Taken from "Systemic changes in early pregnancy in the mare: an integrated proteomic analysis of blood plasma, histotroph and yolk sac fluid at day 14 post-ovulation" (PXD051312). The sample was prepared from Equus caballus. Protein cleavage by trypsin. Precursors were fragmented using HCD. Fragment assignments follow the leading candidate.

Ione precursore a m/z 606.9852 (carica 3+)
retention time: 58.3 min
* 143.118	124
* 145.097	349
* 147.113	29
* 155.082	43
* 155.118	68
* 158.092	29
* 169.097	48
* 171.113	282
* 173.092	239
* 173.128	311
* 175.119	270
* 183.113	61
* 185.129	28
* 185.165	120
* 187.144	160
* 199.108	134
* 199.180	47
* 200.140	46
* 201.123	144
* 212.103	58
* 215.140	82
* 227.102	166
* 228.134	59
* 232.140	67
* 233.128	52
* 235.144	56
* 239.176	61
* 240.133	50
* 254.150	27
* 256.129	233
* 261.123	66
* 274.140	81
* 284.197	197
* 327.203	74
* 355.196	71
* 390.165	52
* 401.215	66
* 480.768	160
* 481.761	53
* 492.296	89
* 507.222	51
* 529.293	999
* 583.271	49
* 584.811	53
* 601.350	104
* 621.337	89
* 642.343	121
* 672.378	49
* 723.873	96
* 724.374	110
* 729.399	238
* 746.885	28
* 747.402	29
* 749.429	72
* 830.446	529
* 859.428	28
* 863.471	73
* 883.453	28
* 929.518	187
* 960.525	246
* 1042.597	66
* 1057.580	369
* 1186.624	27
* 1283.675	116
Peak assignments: 529.293 y9^2, 1057.580 y9, 145.097 a2, 173.128 int(TV-28), 175.119 y1, 960.525 y8, 173.092 b2, 256.129 b3-18, 227.102 int(PE), 480.768 y8^2, 201.123 int(TV), 199.108 int(PE-28), 642.343 y11^2, 1283.675 y11, 724.374 y12^2 M+1, 723.873 y12^2, 492.296 y4, 621.337 y5, 274.140 b3, 863.471 y7, 749.429 y6, 355.196 b4-18, 261.123 int(YP), 183.113 int(TV-18), 212.103 int(PN), 584.811 y10-18^2, 233.128 int(YP-28), 390.165 int(YPE), 155.082 b2-18, 158.092 y1-17, 859.428 b8, 1186.624 y10
Best candidate: TATVYPEPPNKEAFVR
Certainty: 99%
Chemical formula: C83H127N21O25 | Error: +1.4 ppm | Matched intensity: 62% | Neutral mass: 1817.934 Da